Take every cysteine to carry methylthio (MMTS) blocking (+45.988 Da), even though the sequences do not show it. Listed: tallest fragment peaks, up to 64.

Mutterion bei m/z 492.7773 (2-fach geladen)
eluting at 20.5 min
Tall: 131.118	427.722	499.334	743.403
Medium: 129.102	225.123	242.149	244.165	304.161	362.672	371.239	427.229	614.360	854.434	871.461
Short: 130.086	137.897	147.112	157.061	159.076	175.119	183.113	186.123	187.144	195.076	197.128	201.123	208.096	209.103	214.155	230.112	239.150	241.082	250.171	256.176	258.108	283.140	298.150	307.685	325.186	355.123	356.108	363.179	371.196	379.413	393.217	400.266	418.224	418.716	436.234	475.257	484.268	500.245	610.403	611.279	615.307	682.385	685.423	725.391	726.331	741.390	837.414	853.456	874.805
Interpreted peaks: 147.112 y1, 244.165 y2, 400.266 y3, 499.334 y4, 250.171 y4(2+), 614.360 y5, 307.685 y5(2+), 743.403 y6, 871.461 y7, 436.234 y7(2+), 242.149 b2, 371.196 b3, 741.390 b6, 129.102 y1-H2O, 130.086 y1-NH3, 725.391 y6-H2O, 853.456 y7-H2O, 854.434 y7-NH3, 427.229 y7-H2O(2+), 427.722 y7-NH3(2+), 225.123 b2-NH3, 214.155 a2, 484.268 parent-NH3(2+), 230.112 int QE-CO, 256.176 int VR, 258.108 int QE, 500.245 int EDVR
Sequences that fit:
#1 IQEDVRPK | confident, 99%
Precursor mass error: +0.1 ppm; From protein: RAP domain-containing protein (AXG93_2415s1150, A0A176VXB7); Taxon: Marchantia polymorpha; Stretches of unproven order: none

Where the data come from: The sample analysed here came from Marchantia polymorpha. Digestion was done with trypsin. Tandem mass spectra were obtained on Orbitrap Exploris 480 by means of HCD fragmentation.